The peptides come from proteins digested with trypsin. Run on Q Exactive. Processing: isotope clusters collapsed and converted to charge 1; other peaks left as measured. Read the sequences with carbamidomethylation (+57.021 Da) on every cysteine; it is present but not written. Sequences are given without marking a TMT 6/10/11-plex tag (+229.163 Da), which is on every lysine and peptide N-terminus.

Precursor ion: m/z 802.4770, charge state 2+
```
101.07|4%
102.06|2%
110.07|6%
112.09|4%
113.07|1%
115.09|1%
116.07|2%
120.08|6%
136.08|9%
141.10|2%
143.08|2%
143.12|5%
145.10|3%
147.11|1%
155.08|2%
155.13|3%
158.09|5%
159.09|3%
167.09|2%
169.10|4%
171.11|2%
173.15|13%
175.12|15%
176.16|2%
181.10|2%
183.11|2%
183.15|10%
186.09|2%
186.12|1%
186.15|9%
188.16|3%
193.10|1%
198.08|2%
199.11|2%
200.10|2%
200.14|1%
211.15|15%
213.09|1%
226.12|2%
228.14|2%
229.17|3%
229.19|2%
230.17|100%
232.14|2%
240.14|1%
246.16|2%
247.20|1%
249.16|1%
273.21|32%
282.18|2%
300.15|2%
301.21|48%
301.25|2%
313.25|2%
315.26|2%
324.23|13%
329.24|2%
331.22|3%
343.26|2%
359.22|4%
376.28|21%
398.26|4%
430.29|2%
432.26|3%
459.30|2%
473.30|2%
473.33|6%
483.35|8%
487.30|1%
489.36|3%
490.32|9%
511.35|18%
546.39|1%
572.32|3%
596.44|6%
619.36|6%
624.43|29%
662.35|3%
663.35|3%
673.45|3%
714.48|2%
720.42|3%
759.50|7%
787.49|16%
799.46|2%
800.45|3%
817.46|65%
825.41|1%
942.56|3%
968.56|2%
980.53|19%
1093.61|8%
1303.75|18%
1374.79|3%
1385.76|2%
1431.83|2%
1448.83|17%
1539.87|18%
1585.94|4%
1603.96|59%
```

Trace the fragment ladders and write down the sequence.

The precursor ion at m/z 802.4770 carries charge 2+, so its neutral mass is 1602.939 Da.

y series, read from the C-terminus, starting from water plus a proton (19.018):
y1 376.28: +357.26 = K(+229.16)
y2 490.32: +114.04 = N
y3 619.36: +129.04 = E
y4 720.42: +101.06 = T
y5 817.46: +97.04 = P
y6 980.53: +163.07 = Y
y7 1093.61: +113.08 = L/I
y9 1303.75: +210.14 = a gap consistent with L/I + P
Subtract the last y ion from the whole peptide (MH+): 300.20 = A with the terminal +229.16

b series, N-terminal end first, starting from the mass of a proton (1.007):
b1 301.21: +300.20 = A with the terminal +229.16
b2 398.26: +97.05 = P
b3 511.35: +113.09 = L/I
b4 624.43: +113.08 = L/I
b5 787.49: +163.06 = Y

The match is APLLYPTENK (calculated mass 1602.939 Da). The mass differences alone cannot distinguish L from I.

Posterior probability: 0.99
Assigned peaks: 102.06 [Imm-E] | 136.08 [Imm-Y] | 171.11 [int(PT-CO)] | 181.10 [int(PT-H2O)] | 183.15 [int(PL-CO)] | 199.11 [int(PT)] | 211.15 [int(PL)] | 230.17 [cleaved tag] | 273.21 [a1+] | 301.21 [b1+] | 324.23 [int(PLL)] | 376.28 [y1+] | 398.26 [b2+] | 473.30 [y2-NH3+] | 483.35 [a3+] | 487.30 [int(PLLY)] | 490.32 [y2+] | 511.35 [b3+] | 596.44 [a4+] | 619.36 [y3+] | 624.43 [b4+] | 720.42 [y4+] | 759.50 [a5+] | 787.49 [b5+] | 799.46 [y5-H2O+] | 817.46 [y5+] | 980.53 [y6+] | 1093.61 [y7+] | 1303.75 [y9+] | 1603.96 [parent+]